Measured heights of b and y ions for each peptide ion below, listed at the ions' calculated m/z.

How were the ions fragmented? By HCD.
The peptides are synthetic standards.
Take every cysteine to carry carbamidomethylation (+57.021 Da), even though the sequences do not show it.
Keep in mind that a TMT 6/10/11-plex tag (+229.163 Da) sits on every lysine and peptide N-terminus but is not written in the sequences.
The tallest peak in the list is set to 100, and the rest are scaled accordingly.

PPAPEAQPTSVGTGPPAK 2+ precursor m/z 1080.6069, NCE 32
m/z: 920.504 | I: 100.00 b7
m/z: 641.418 | I: 98.00 y4
m/z: 495.313 | I: 95.02 b3
m/z: 698.440 | I: 68.99 y5
m/z: 856.509 | I: 60.01 y7
m/z: 1240.710 | I: 56.01 y11
m/z: 376.276 | I: 52.00 y1
m/z: 721.408 | I: 35.01 b5
m/z: 799.488 | I: 24.00 y6
m/z: 1304.705 | I: 23.00 b11
m/z: 1042.609 | I: 21.00 y9
m/z: 792.445 | I: 20.00 b6
m/z: 544.366 | I: 14.00 y3
m/z: 955.577 | I: 12.00 y8
m/z: 1118.604 | I: 12.00 b9
m/z: 1205.636 | I: 11.00 b10
m/z: 1462.774 | I: 11.00 b13
m/z: 1519.795 | I: 11.00 b14
m/z: 1665.901 | I: 11.00 y15
m/z: 833.454 | I: 8.00 y15 2+
m/z: 1439.806 | I: 8.00 y13
m/z: 1368.768 | I: 7.00 y12

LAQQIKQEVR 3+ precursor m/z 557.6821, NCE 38
m/z: 699.429 | I: 100.00 b8 2+
m/z: 274.187 | I: 87.99 y2
m/z: 175.119 | I: 50.98 y1
m/z: 570.879 | I: 34.01 b6 2+
m/z: 664.896 | I: 34.01 y9 2+
m/z: 748.964 | I: 28.00 b9 2+
m/z: 634.908 | I: 26.00 b7 2+
m/z: 343.254 | I: 25.00 b1
m/z: 542.350 | I: 21.00 b3
m/z: 414.291 | I: 20.00 b2
m/z: 670.409 | I: 18.01 b4
m/z: 629.377 | I: 11.00 y8 2+
m/z: 531.289 | I: 7.00 y4
m/z: 783.493 | I: 6.00 b5
m/z: 888.546 | I: 5.00 y5
m/z: 501.319 | I: 4.00 y6 2+
m/z: 565.348 | I: 4.00 y7 2+
m/z: 444.777 | I: 3.00 y5 2+
m/z: 403.230 | I: 2.00 y3
m/z: 1001.630 | I: 2.00 y6
m/z: 1129.689 | I: 2.00 y7

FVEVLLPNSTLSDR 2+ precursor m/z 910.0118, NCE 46
m/z: 605.350 | I: 100.00 b3
m/z: 377.239 | I: 70.02 b1
m/z: 175.119 | I: 62.01 y1
m/z: 704.418 | I: 52.00 b4
m/z: 476.307 | I: 33.01 b2
m/z: 817.502 | I: 26.00 b5
m/z: 889.437 | I: 11.00 y8
m/z: 377.178 | I: 7.00 y3
m/z: 490.262 | I: 6.00 y4
m/z: 290.146 | I: 5.00 y2
m/z: 930.586 | I: 5.00 b6
m/z: 591.310 | I: 4.00 y5
m/z: 678.342 | I: 4.00 y6
m/z: 1002.521 | I: 3.00 y9
m/z: 1214.674 | I: 3.00 y11
m/z: 792.385 | I: 2.00 y7
m/z: 1115.605 | I: 2.00 y10
m/z: 1343.717 | I: 1.00 y12
m/z: 1442.785 | I: 1.00 y13

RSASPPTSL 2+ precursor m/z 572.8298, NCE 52
m/z: 364.716 | I: 100.00 b5 2+
m/z: 132.102 | I: 73.63 y1
m/z: 316.190 | I: 67.04 b4 2+
m/z: 386.271 | I: 52.73 b1
m/z: 219.134 | I: 45.04 y2
m/z: 631.372 | I: 42.85 b4
m/z: 413.243 | I: 36.25 b6 2+
m/z: 473.303 | I: 32.96 b2
m/z: 544.340 | I: 31.86 b3
m/z: 514.287 | I: 26.37 y5
m/z: 417.234 | I: 17.58 y4
m/z: 320.182 | I: 8.79 y3
m/z: 463.766 | I: 2.20 b7 2+
m/z: 507.283 | I: 2.20 b8 2+
m/z: 728.425 | I: 2.20 b5

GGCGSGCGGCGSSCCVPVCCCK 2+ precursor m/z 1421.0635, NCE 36
m/z: 1052.489 | I: 100.00 y6
m/z: 856.368 | I: 31.01 y4
m/z: 696.337 | I: 12.00 y3
m/z: 376.276 | I: 11.00 y1
m/z: 1151.557 | I: 10.00 y7
m/z: 1690.570 | I: 10.00 b15
m/z: 536.306 | I: 8.00 y2
m/z: 1196.444 | I: 8.00 b11
m/z: 865.349 | I: 7.00 b7
m/z: 979.392 | I: 7.00 b9
m/z: 648.297 | I: 6.00 b5
m/z: 922.371 | I: 6.00 b8
m/z: 1139.423 | I: 6.00 b10
m/z: 1283.476 | I: 6.00 b12
m/z: 561.265 | I: 5.00 b4
m/z: 955.436 | I: 5.00 y5
m/z: 1530.539 | I: 5.00 b14
m/z: 1789.638 | I: 5.00 b16
m/z: 1311.588 | I: 3.00 y8

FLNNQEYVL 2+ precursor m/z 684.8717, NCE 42
m/z: 377.239 | I: 100.00 b1
m/z: 604.366 | I: 79.98 b3
m/z: 490.323 | I: 62.01 b2
m/z: 975.510 | I: 50.98 b6
m/z: 718.409 | I: 45.00 b4
m/z: 846.467 | I: 42.99 b5
m/z: 231.170 | I: 13.00 y2
m/z: 132.102 | I: 5.00 y1
m/z: 1138.573 | I: 3.00 b7

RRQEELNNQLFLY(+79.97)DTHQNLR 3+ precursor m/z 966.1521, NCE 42
m/z: 768.411 | I: 100.00 y6
m/z: 175.119 | I: 87.01 y1
m/z: 635.347 | I: 77.98 b8 2+
m/z: 699.376 | I: 52.00 b9 2+
m/z: 530.305 | I: 36.01 y4
m/z: 578.325 | I: 32.01 b7 2+
m/z: 667.363 | I: 32.01 y5
m/z: 464.762 | I: 26.00 b5 2+
m/z: 400.240 | I: 24.00 b4 2+
m/z: 402.246 | I: 22.00 y3
m/z: 288.203 | I: 20.00 y2
m/z: 883.438 | I: 20.00 y7
m/z: 1239.552 | I: 18.99 y9
m/z: 1386.620 | I: 18.99 y10
m/z: 755.918 | I: 16.00 b10 2+
m/z: 1126.468 | I: 14.00 y8
m/z: 829.452 | I: 12.00 b11 2+
m/z: 542.372 | I: 10.00 b2
m/z: 521.304 | I: 9.00 b6 2+
m/z: 885.994 | I: 9.00 b12 2+
m/z: 1155.643 | I: 9.00 b7
m/z: 1007.509 | I: 8.00 b13 2+
m/z: 335.719 | I: 7.00 b3 2+

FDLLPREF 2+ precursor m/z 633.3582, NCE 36
m/z: 492.266 | I: 100.00 b2
m/z: 774.451 | I: 98.00 y6
m/z: 718.434 | I: 93.99 b4
m/z: 605.350 | I: 81.98 b3
m/z: 548.283 | I: 30.00 y4
m/z: 889.478 | I: 24.00 y7
m/z: 486.297 | I: 23.00 b6 2+
m/z: 377.239 | I: 13.00 b1
m/z: 661.367 | I: 11.00 y5
m/z: 550.819 | I: 6.00 b7 2+
m/z: 166.086 | I: 5.00 y1
m/z: 451.230 | I: 2.00 y3
m/z: 815.486 | I: 2.00 b5

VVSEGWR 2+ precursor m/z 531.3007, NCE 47
m/z: 175.119 | I: 100.00 y1
m/z: 329.239 | I: 64.99 b1
m/z: 418.220 | I: 43.99 y3
m/z: 428.307 | I: 33.01 b2
m/z: 515.339 | I: 23.00 b3
m/z: 644.382 | I: 18.01 b4
m/z: 701.403 | I: 17.00 b5
m/z: 733.363 | I: 11.00 y6
m/z: 361.198 | I: 6.00 y2
m/z: 634.294 | I: 6.00 y5
m/z: 547.262 | I: 4.00 y4

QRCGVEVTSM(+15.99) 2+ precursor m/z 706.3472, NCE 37
m/z: 674.361 | I: 100.00 b3
m/z: 480.250 | I: 35.01 b6 2+
m/z: 959.493 | I: 20.00 b6
m/z: 580.308 | I: 15.00 b8 2+
m/z: 529.784 | I: 12.00 b7 2+
m/z: 166.053 | I: 11.00 y1
m/z: 623.824 | I: 9.00 b9 2+
m/z: 253.085 | I: 8.00 y2
m/z: 1058.561 | I: 5.00 b7
m/z: 830.450 | I: 3.00 b5
m/z: 1159.609 | I: 3.00 b8
m/z: 354.133 | I: 2.00 y3
m/z: 415.729 | I: 2.00 b5 2+
m/z: 514.330 | I: 2.00 b2
m/z: 358.229 | I: 1.00 b1
m/z: 1246.641 | I: 1.00 b9

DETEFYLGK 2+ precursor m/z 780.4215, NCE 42
m/z: 704.330 | I: 100.00 b4
m/z: 345.197 | I: 62.99 b1
m/z: 851.398 | I: 62.99 b5
m/z: 433.297 | I: 56.01 y2
m/z: 474.240 | I: 50.00 b2
m/z: 575.287 | I: 35.01 b3
m/z: 546.381 | I: 29.00 y3
m/z: 1014.462 | I: 27.00 b6
m/z: 376.276 | I: 23.00 y1
m/z: 709.445 | I: 20.00 y4
m/z: 856.513 | I: 13.00 y5
m/z: 1127.546 | I: 7.00 b7
m/z: 985.556 | I: 4.00 y6
m/z: 1086.603 | I: 3.00 y7
m/z: 1184.567 | I: 3.00 b8
m/z: 1215.646 | I: 2.00 y8